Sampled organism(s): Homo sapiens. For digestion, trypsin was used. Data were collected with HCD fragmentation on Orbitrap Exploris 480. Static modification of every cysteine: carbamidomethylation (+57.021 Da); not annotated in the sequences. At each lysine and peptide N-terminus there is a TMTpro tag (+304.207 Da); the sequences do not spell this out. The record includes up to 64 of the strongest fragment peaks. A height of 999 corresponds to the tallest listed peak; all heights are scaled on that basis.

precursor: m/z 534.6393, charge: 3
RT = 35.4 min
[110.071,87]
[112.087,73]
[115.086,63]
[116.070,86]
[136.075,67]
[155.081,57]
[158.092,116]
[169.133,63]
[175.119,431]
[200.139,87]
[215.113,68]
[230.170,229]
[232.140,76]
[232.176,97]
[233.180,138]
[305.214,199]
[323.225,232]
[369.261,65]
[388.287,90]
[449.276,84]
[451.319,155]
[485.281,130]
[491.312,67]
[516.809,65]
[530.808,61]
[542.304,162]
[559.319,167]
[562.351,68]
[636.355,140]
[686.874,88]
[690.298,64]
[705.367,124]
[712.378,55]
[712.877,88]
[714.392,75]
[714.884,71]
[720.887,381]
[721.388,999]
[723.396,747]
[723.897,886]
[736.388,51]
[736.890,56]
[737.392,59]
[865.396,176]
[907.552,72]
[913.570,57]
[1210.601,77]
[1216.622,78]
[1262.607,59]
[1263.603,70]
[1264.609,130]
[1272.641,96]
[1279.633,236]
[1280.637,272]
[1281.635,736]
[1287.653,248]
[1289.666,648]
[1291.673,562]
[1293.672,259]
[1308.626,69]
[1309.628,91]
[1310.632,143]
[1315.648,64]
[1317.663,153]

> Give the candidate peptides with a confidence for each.
KCYGPGVGR
Probability: 0.99

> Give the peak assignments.
175.119 → y(1) +R
232.140 → y(2) +G
485.281 → y(5) +PGV
542.304 → y(6) +G
705.367 → y(7) +Y
865.396 → y(8) +C
369.261 → b(1)++ +K
449.276 → b(2)++ +C
530.808 → b(3)++ +Y
559.319 → b(4)++ +G
636.355 → b(6)++ +PG
158.092 → y(1)-NH3
215.113 → y(2)-NH3
112.087 → immonium R-NH3
136.075 → immonium Y
305.214 → intact tag

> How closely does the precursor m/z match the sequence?
The error is -2.7 ppm, given a calculated m/z of 534.6408.

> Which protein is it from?
CD5 antigen-like (CD5L, O43866), residues 299 to 307.

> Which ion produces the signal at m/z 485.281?
m/z 485.281 represents y(5), namely the last 5 residues (PGVGR), charge 1+.

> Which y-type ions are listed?
y1, y2, y5, y6, y7 and y8.